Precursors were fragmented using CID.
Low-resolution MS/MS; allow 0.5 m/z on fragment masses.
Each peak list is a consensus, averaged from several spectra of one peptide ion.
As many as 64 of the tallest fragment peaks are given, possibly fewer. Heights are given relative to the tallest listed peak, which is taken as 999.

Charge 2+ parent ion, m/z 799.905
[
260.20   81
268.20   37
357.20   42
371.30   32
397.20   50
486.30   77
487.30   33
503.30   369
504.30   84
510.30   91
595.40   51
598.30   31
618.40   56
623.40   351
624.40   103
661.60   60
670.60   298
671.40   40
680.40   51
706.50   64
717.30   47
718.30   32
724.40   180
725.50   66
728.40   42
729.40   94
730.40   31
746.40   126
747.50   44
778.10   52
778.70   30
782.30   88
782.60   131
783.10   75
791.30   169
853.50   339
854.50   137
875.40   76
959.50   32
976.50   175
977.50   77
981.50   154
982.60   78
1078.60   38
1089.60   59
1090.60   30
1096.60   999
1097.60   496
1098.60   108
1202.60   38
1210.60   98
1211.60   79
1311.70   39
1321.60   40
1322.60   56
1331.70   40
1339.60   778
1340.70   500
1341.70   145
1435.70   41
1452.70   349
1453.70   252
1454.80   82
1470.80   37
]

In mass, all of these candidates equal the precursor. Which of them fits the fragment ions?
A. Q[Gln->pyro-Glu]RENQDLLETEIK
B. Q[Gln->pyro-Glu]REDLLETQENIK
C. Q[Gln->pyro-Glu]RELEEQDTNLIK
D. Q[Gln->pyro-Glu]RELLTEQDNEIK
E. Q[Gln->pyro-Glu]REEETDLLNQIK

It's D: Q[Gln->pyro-Glu]RELLTEQDNEIK. Counting the matched b and y ions gives 9 for A, 11 for B, 11 for C, 21 for D and 11 for E.

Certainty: 0.99
Assignments:
m/z 260.20: y2
m/z 268.20: b2
m/z 371.30: y3-H2O
m/z 397.20: b3
m/z 486.30: y4-NH3
m/z 487.30: y4-NH3 iso1
m/z 503.30: y4
m/z 504.30: y4 iso1
m/z 510.30: b4
m/z 595.40: a5
m/z 618.40: y5
m/z 623.40: b5
m/z 624.40: b5 iso1
m/z 670.60: b11++
m/z 706.50: b6-H2O
m/z 724.40: b6
m/z 725.50: b6 iso1
m/z 728.40: y6-H2O
m/z 729.40: y6-NH3
m/z 730.40: y6-NH3 iso1
m/z 746.40: y6
m/z 747.50: y6 iso1
m/z 853.50: b7
m/z 854.50: b7 iso1
m/z 875.40: y7
m/z 959.50: y8-NH3
m/z 976.50: y8
m/z 977.50: y8 iso1
m/z 981.50: b8
m/z 982.60: b8 iso1
m/z 1078.60: b9-H2O
m/z 1089.60: y9
m/z 1090.60: y9 iso1
m/z 1096.60: b9
m/z 1097.60: b9 iso1
m/z 1202.60: y10
m/z 1210.60: b10
m/z 1211.60: b10 iso1
m/z 1311.70: a11
m/z 1321.60: b11-H2O
m/z 1322.60: b11-NH3
m/z 1331.70: y11
m/z 1339.60: b11
m/z 1340.70: b11 iso1
m/z 1435.70: b12-NH3
m/z 1452.70: b12
m/z 1453.70: b12 iso1
m/z 1470.80: y12-NH3